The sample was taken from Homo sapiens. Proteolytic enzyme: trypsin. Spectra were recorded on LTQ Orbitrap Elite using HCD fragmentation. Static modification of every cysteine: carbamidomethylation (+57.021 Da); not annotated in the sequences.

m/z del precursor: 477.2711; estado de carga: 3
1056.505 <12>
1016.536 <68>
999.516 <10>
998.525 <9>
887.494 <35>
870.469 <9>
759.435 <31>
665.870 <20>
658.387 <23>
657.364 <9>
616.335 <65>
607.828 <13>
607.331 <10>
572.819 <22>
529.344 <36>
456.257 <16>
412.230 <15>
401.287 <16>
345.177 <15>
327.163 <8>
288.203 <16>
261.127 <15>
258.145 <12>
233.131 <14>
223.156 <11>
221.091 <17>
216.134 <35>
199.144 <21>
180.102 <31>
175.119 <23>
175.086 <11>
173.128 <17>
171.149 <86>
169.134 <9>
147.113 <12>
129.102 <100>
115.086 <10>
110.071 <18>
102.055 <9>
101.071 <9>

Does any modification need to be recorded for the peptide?
Negative.

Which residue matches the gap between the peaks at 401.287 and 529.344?
Peak-to-peak difference 128.057; matches glutamine (Q), residue mass 128.059.

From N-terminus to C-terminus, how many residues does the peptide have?
Number of residues: 12.

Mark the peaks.
175.119 = y1, 288.203 = y2, 401.287 = y3, 529.344 = y4, 658.387 = y5, 759.435 = y6, 887.494 = y7, 1016.536 = y8, 572.819 = y9++, 616.335 = y10++, 665.870 = y11++, 199.144 = b2, 870.469 = y7-NH3, 998.525 = y8-H2O, 999.516 = y8-NH3, 607.331 = y10-H2O++, 607.828 = y10-NH3++, 171.149 = a2, 216.134 = internal SK, 258.145 = internal KE, 327.163 = internal SKE-H2O, 345.177 = internal SKE, 101.071 = immonium Q, 102.055 = immonium E

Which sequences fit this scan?
VVSKEQTEQILR
Assignment confidence: very high, 99%
Runners-up: nothing close

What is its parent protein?
Trifunctional purine biosynthetic protein adenosine-3 (GART, P22102), residues 740 to 751.

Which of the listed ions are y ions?
y1, y2, y3, y4, y5, y6, y7, y8, y9, y10 and y11.

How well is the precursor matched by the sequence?
The mass error is -1.5 ppm, as the calculated m/z is 477.2718.